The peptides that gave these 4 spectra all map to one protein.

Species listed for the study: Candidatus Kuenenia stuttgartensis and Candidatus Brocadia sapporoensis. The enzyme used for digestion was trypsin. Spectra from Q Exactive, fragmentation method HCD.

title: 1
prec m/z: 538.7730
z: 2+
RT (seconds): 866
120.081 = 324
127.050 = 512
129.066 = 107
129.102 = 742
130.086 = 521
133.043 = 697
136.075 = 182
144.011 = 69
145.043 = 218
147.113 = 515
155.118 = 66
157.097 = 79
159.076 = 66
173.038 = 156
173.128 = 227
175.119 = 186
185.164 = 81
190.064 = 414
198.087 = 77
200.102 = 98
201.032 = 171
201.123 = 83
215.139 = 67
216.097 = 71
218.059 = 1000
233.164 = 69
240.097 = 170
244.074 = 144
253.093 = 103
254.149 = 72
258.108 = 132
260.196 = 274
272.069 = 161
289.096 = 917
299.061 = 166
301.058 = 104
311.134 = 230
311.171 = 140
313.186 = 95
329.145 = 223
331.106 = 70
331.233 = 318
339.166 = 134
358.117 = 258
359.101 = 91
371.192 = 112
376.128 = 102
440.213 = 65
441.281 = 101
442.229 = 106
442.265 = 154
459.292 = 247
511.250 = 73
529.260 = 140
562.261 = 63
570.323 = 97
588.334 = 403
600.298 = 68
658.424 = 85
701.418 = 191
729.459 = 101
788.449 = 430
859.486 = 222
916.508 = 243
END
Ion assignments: int(GA) (129.066) | y1-18 (129.102) | y1-17 (130.086) | a1 (133.043) | y1 (147.113) | int(AS) (159.076) | int(SI-28) (173.128) | a2 (190.064) | int(GAS-18) (198.087) | int(QA) (200.102) | int(SI) (201.123) | int(GAS) (216.097) | b2 (218.059) | int(EQ-18) (240.097) | int(EQ) (258.108) | y2 (260.196) | b3 (289.096) | int(EQA-18) (311.134) | int(QAL) (313.186) | int(EQA) (329.145) | y3 (331.233) | b4-18 (358.117) | int(IEQ) (371.192) | b4 (376.128) | y4-18 (441.281) | int(IEQA) (442.229) | y4-17 (442.265) | y4 (459.292) | y5-18 (570.323) | y5 (588.334) | y6 (701.418) | y7 (788.449) | y8 (859.486) | y9 (916.508)
Best match: C[Carbamidomethyl]GASIEQALK 0.99

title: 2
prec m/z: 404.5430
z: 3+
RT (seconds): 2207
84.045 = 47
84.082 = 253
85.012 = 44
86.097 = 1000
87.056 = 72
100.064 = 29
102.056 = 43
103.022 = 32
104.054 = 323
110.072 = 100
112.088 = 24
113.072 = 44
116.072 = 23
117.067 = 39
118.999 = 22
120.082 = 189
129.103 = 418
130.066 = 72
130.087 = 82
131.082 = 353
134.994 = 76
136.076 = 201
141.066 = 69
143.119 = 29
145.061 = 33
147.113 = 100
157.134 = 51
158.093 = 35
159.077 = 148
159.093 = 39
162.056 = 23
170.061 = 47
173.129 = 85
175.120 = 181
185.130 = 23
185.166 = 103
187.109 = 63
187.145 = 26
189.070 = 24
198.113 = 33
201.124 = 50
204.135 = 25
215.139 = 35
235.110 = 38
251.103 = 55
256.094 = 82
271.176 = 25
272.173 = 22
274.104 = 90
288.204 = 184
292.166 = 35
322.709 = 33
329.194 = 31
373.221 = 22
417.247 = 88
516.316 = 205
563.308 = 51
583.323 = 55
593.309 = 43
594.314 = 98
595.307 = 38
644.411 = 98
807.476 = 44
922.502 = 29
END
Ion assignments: immonium E-18 (84.045) | immonium K-17 (84.082) | immonium L/I (86.097) | immonium E (102.056) | immonium M (104.054) | immonium R-17 (112.088) | int(GT-28) (131.082) | immonium Y (136.076) | int(GT-18) (141.066) | y1-17 (158.093) | int(GT) (159.077) | y1 (175.120) | b2 (189.070) | int(GTD-18) (256.094) | y2-17 (271.176) | int(GTD) (274.104) | y2 (288.204) | int(YK) (292.166) | y5(2+) (322.709) | y3 (417.247) | y4 (516.316) | y5 (644.411) | y6 (807.476) | y7 (922.502)
Best match: MGTDYKVEIR 0.99

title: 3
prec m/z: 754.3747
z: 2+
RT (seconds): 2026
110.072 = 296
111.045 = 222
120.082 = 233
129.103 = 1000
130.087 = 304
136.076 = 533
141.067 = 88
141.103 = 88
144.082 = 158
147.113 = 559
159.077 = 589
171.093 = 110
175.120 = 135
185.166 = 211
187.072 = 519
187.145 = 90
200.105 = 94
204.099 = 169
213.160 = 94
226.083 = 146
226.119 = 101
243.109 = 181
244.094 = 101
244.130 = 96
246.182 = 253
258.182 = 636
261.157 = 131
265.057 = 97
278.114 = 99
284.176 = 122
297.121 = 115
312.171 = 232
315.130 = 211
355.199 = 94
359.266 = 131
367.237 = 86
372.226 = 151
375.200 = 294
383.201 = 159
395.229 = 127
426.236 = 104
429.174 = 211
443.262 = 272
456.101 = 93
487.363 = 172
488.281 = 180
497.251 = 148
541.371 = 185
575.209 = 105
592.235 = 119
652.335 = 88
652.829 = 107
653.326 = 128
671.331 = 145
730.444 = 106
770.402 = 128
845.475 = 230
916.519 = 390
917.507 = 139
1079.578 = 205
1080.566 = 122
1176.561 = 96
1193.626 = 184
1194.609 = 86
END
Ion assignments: y1-18 (129.103) | y1-17 (130.087) | immonium Y (136.076) | y1 (147.113) | a2 (159.077) | int(LV-28) (185.166) | b2 (187.072) | int(AQ) (200.105) | int(LV) (213.160) | int(QN) (243.109) | int(DQ) (244.094) | int(DK) (244.130) | y2 (246.182) | int(NY) (278.114) | b3-18 (297.121) | b3 (315.130) | y3 (359.266) | b4 (429.174) | y4 (487.363) | b5-17 (575.209) | b5 (592.235) | y11-18(2+) (652.335) | y11-17(2+) (652.829) | y11-17(2+) 13C (653.326) | y6 (730.444) | y7 (845.475) | y8 (916.519) | y9 (1079.578) | y10 (1193.626)
Best match: DAQNYADQDKLVK 0.99

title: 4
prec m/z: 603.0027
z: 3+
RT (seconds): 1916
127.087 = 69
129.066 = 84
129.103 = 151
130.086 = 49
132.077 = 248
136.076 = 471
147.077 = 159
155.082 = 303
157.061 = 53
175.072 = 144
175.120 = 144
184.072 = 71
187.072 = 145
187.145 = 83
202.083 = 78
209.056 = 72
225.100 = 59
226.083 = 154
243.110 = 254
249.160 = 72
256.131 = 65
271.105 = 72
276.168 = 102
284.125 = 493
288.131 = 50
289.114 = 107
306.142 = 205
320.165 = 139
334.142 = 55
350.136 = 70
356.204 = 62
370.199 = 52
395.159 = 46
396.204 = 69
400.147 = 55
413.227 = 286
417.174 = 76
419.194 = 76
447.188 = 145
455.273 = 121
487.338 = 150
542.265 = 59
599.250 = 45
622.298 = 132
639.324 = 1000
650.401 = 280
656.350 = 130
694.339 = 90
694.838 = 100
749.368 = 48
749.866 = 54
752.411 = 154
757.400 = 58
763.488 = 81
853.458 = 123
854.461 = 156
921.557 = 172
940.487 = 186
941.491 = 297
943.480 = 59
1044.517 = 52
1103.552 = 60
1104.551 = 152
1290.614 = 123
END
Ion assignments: immonium Y (136.076) | y1 (175.120) | b6-17(2+) (320.165) | b3 (356.204) | b7-18(2+) (370.199) | b4 (455.273) | y4 (487.338) | b6-17 (639.324) | y5 (650.401) | b6 (656.350) | b7 (757.400) | y6 (763.488) | y8 (921.557) | b10 (1044.517)
Best match: RQAVSNTEGTIYAIKR 0.99

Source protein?
Chaperone protein DnaK (hsp70, Q1Q6N6, Kuenenia stuttgartiensis).

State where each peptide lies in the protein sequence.
RQAVSNTEGTIYAIKR (60-75), MGTDYKVEIR (77-86), CGASIEQALK (292-301), DAQNYADQDKLVK (494-506).

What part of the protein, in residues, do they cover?
covered=49; length=622 residues; coverage=8%